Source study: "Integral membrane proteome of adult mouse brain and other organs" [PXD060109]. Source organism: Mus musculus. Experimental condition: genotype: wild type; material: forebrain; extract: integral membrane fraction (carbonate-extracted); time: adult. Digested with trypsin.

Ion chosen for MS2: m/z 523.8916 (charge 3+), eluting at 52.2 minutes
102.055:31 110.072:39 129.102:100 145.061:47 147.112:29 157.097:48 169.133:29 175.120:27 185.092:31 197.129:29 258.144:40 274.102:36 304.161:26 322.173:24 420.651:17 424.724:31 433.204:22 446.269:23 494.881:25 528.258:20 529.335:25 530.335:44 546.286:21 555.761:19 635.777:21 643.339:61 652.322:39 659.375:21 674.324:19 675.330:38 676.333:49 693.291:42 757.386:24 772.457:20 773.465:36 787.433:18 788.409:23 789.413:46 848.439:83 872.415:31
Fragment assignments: 175.120 (y1); 304.161 (y2); 433.204 (y3); 546.286 (y4); 643.339 (y5); 322.173 (y5 2+); 757.386 (y6); 872.415 (y7); 555.761 (y9 2+); 635.777 (y10 2+); 693.291 (y11 2+); 494.881 (y12 3+); 185.092 (b2); 157.097 (a2); 102.055 (immonium E); 110.072 (immonium H)
Candidate sequences:
  SPDC(cam)THDNPLET(fo)R (90%)
Mods: carbamidomethylation on C4 and formylation on T12
Monoisotopic mass: 1568.6525 Da
Intensity explained: 36%
Bond coverage: 11 of 12
Protein: Sodium/potassium-transporting ATPase subunit alpha-3 (Atp1a3, Q6PIC6)
Organism: Mus musculus
Observed mass: 1568.653 Da